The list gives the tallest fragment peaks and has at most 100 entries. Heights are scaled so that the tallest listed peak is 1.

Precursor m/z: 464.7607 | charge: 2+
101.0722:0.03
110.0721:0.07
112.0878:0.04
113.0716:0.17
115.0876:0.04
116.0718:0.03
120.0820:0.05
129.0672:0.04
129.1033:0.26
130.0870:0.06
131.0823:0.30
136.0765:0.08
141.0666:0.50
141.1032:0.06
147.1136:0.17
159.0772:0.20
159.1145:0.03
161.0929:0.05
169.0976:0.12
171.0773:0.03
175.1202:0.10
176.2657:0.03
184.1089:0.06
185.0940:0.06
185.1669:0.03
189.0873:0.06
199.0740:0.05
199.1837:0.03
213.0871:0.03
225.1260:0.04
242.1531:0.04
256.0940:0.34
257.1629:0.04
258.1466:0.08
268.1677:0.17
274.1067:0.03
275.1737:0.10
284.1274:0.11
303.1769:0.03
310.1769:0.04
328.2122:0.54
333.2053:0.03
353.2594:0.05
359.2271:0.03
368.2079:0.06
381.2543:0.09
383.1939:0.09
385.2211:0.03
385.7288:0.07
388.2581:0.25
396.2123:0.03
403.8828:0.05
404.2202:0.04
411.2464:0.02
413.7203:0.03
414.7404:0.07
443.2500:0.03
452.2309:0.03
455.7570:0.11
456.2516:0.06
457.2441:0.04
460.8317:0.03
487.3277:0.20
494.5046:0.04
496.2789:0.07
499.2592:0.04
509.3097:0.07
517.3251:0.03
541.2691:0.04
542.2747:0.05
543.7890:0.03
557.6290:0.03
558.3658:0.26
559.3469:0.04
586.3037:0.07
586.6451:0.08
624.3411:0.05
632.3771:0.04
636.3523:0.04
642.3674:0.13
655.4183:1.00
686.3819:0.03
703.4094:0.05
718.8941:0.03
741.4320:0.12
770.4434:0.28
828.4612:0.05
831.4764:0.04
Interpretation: GTDPAVLQK
Match confidence: 0.99
Other contenders: none
Modifications: none
Formula: C40H69N11O14
Theoretical neutral mass: 927.5025 Da
Backbone bonds with an ion: 7 of 8
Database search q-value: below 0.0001
Protein: Flagellar motor switch protein FliG (DEACI_0269, A0A8S0Y0A7)
Location: 267-275
Taxon: Acididesulfobacillus acetoxydans
Fragment ions: 101.0722 -> imm Q, 129.1033 -> y1-H2O, 130.0870 -> y1-NH3, 131.0823 -> a2, 141.0666 -> b2-H2O, 141.1032 -> int(PA-CO), 147.1136 -> y1, 159.0772 -> b2, 169.0976 -> int(PA), 185.0940 -> int(DP-CO), 213.0871 -> int(DP), 242.1531 -> int(LQ), 256.0940 -> b3-H2O, 257.1629 -> y2-H2O, 258.1466 -> y2-NH3, 268.1677 -> int(PAV), 274.1067 -> b3, 275.1737 -> y2, 284.1274 -> int(DPA), 328.2122 -> y6++, 381.2543 -> int(PAVL), 383.1939 -> int(DPAV), 385.7288 -> y7++, 388.2581 -> y3, 455.7570 -> prec-H2O++, 456.2516 -> prec-NH3++, 487.3277 -> y4, 509.3097 -> int(PAVLQ), 541.2691 -> b6, 558.3658 -> y5, 655.4183 -> y6, 770.4434 -> y7

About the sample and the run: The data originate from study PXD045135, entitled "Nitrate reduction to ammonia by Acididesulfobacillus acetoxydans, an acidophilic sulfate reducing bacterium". Sample species: Acididesulfobacillus acetoxydans. Experimental condition: strain: DSM 29876; material: cells; medium: anoxic basal medium with glycerol and yeast extract; time: mid-exponential phase; treatment: sulfate as electron acceptor (20 mM sulfate). The enzyme used for digestion was trypsin. Fragmentation: HCD; instrument: Orbitrap Exploris 480.